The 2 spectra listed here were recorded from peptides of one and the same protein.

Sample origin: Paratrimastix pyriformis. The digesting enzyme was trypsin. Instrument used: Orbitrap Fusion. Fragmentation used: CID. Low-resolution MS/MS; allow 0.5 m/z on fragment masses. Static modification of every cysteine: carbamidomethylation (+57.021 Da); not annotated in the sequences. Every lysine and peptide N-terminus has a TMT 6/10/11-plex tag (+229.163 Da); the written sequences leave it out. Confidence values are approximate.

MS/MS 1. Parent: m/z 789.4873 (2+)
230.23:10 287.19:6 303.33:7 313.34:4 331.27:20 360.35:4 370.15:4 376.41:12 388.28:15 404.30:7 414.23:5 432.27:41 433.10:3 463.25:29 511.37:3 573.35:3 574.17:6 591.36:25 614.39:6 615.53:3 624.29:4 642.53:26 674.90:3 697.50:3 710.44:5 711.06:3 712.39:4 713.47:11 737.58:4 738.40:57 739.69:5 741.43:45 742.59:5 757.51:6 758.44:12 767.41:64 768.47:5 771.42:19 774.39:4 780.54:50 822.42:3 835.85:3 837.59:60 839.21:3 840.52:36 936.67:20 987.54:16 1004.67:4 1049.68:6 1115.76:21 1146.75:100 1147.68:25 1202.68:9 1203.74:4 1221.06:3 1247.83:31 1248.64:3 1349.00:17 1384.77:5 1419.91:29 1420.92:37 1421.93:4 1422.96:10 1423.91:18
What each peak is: 376.41 y1 +K, 463.25 y2 +S, 591.36 y3 +Q, 738.40 y4 +F, 837.59 y5 +V, 936.67 y6 +V, 1049.68 y7 +L, 1146.75 y8 +P, 1247.83 y9 +T, 331.27 b1 +T, 432.27 b2 +T, 642.53 b4 +PL, 741.43 b5 +V, 840.52 b6 +V, 987.54 b7 +F, 1115.76 b8 +Q, 1202.68 b9 +S, 573.35 y3-H2O, 414.23 b2-H2O, 511.37 b3-H2O, 822.42 b6-H2O, 303.33 a1, 404.30 a2, 614.39 a4, 713.47 a5, 780.54 precursor-H2O(2+), 433.10 b2 13C, 742.59 b5 13C, 1147.68 y8 13C, 1203.74 b9 13C, 1248.64 y9 13C
Putative peptide: TTPLVVFQSK 0.99

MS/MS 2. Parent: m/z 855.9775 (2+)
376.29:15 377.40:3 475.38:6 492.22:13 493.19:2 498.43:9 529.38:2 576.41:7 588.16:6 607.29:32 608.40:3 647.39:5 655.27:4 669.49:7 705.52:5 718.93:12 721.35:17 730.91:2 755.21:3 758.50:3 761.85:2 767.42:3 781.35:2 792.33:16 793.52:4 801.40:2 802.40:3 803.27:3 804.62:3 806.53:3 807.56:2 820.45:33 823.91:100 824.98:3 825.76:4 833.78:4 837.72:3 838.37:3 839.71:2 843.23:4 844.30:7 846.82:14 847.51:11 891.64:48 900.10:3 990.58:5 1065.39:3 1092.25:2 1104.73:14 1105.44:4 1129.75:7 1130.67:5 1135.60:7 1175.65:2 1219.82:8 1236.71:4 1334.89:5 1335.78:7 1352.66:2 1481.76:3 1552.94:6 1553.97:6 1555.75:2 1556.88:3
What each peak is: 376.29 y1 +K, 475.38 y2 +V, 576.41 y3 +T, 647.39 y4 +A, 891.64 y6 +PF, 990.58 y7 +V, 1104.73 y8 +N, 1219.82 y9 +D, 1334.89 y10 +D, 492.22 b2 +FD, 607.29 b3 +D, 721.35 b4 +N, 820.45 b5 +V, 1135.60 b8 +PFA, 1236.71 b9 +T, 1335.78 b10 +V, 802.40 b5-H2O, 846.82 precursor-H2O(2+), 493.19 b2 13C, 608.40 b3 13C
Putative peptide: FDDNVPFATVK 0.99

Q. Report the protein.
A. Dolichyl-diphosphooligosaccharide--protein glycosyltransferase subunit 1 (PAPYR_1777, A0ABQ8UTC9).

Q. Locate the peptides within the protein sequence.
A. FDDNVPFATVK (251-261), TTPLVVFQSK (368-377).

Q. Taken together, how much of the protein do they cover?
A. Residue count: 21 covered of 754 total (3%).